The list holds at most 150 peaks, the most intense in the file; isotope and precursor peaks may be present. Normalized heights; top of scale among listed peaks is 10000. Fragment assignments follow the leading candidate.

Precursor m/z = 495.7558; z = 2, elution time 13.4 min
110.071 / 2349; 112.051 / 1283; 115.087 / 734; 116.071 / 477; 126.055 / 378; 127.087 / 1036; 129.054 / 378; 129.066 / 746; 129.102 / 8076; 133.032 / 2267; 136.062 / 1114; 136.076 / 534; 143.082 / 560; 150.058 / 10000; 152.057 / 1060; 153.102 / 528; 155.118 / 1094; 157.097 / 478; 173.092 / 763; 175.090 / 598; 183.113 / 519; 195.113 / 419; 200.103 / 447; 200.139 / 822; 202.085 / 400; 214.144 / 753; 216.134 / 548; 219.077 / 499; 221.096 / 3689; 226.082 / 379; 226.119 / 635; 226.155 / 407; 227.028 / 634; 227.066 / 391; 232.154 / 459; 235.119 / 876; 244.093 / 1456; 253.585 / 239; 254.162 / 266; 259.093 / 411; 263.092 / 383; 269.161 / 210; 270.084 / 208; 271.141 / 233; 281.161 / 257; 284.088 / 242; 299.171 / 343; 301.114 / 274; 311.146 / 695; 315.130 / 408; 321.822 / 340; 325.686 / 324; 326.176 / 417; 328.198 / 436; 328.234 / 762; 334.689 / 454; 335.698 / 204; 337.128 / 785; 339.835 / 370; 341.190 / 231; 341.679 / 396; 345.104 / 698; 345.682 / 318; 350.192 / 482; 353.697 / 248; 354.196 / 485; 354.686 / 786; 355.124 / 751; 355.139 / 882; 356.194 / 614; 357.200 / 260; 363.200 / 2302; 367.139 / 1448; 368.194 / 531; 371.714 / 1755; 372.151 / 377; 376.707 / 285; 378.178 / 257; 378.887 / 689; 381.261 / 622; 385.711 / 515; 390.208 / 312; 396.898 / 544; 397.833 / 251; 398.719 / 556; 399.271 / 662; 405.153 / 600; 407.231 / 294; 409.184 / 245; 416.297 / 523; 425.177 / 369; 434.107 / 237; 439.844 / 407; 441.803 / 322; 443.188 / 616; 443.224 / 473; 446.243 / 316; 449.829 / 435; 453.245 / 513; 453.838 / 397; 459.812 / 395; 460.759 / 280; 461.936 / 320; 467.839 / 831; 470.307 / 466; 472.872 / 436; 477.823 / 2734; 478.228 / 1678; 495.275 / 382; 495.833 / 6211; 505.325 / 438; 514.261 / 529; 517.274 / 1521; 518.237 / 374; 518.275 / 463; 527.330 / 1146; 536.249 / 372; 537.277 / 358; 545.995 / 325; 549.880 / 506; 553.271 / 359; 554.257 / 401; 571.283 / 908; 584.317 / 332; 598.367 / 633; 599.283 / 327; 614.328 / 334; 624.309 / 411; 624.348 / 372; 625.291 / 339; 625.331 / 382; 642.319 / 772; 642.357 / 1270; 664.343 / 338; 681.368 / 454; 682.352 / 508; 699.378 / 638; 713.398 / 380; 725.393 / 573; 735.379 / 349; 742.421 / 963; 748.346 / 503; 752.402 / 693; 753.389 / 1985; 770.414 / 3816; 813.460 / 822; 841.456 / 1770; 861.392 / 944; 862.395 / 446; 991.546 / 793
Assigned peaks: 150.058 y1 +M, 221.096 y2 +A, 200.139 b2 +KA, 328.234 b3 +K, 399.271 b4 +A, 527.330 b5 +Q, 642.357 b6 +D, 699.378 b7 +G, 350.192 b7(2+), 770.414 b8 +A, 385.711 b8(2+), 841.456 b9 +A, 183.113 b2-NH3, 381.261 b4-H2O, 624.348 b6-H2O, 625.331 b6-NH3, 681.368 b7-H2O, 682.352 b7-NH3, 341.190 b7-H2O(2+), 341.679 b7-NH3(2+), 752.402 b8-H2O, 753.389 b8-NH3, 376.707 b8-H2O(2+), 742.421 a8, 813.460 a9, 200.103 int GAA, 244.093 int DGA, 301.114 int QDG, 315.130 int AQD, 328.198 int KAQ, 372.151 int AQDG, 443.224 int KAQD
Suggested sequence: KAKAQDGAAM
Probability: 0.99
Molecular formula: C40H71N13O14S; Theoretical neutral mass: 989.4964 Da; Share of listed intensity explained: 31%; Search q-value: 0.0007; From protein: Plasma membrane calcium-transporting ATPase 1 (ATP2B1, P20020); Protein's organism: Homo sapiens; Measured neutral mass: 989.497 Da; Residues the ladder does not order: K1-A2

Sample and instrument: The biological material was derived from Homo sapiens. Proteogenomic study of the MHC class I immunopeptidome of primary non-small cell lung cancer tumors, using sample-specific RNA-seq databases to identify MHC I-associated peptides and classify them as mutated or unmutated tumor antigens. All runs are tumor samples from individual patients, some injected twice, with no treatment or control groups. Experimental condition: material: lung tumor tissue; clinical group: non-small cell lung carcinoma; extract: MHC class I immunoprecipitation (W6/32), eluted peptides. Enzyme: none (no digestion step). Acquired on orbitrap.